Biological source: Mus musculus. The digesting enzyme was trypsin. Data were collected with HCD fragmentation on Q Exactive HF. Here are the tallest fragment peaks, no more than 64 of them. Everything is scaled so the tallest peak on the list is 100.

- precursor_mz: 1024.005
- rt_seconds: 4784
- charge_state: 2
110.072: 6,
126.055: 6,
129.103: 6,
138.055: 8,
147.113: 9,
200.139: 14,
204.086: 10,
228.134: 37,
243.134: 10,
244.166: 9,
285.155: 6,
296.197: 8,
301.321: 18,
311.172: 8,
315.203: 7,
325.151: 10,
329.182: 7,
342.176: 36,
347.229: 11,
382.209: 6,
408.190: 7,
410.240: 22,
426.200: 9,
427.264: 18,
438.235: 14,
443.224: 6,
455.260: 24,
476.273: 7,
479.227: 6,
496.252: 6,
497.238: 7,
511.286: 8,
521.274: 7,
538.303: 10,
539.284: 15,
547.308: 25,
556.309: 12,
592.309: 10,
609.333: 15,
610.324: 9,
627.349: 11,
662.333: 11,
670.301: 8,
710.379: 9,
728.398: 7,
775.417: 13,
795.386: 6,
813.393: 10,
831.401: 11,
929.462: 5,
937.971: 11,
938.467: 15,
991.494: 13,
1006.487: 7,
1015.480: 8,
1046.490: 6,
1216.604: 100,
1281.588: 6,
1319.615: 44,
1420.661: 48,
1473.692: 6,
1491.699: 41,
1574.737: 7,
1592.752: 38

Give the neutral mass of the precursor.
The calculation (m/z − 1.00728) × 2 returns 2045.995 Da.

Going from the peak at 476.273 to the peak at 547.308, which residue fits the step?
It works out to 71.035, which fits alanine (A) (residue mass 71.037).

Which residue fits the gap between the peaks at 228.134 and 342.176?
Gap: 114.042 | Match: asparagine (N) | Residue mass: 114.043

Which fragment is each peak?
y1+ 147.113; y3+ 347.229; y4+ 476.273; y5+ 547.308; y6+ 662.333; y7+ 775.417; y9+ 991.494; y11+ 1216.604; y12+ 1319.615; y13+ 1420.661; y14+ 1491.699; y15+ 1592.752; b3+ 228.134; b4+ 342.176; b5+ 455.260; b6+ 556.309; b7+ 627.349; b8+ 728.398; b9+ 831.401; y1-H2O+ 129.103; y14-H2O+ 1473.692; y15-H2O+ 1574.737; b4-NH3+ 325.151; b5-NH3+ 438.235; b6-H2O+ 538.303; b6-NH3+ 539.284; b7-H2O+ 609.333; b7-NH3+ 610.324; b8-H2O+ 710.379; b9-H2O+ 813.393; a3+ 200.139; a5+ 427.264; EL internal 243.134; GIN internal 285.155; NLT-H2O internal 311.172; NLT internal 329.182; PQSELD internal 670.301

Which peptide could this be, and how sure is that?
GGINLTATCPQSELDAETVK
Assignment confidence: high, 99%

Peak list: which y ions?
y1, y3, y4, y5, y6, y7, y9, y11, y12, y13, y14 and y15.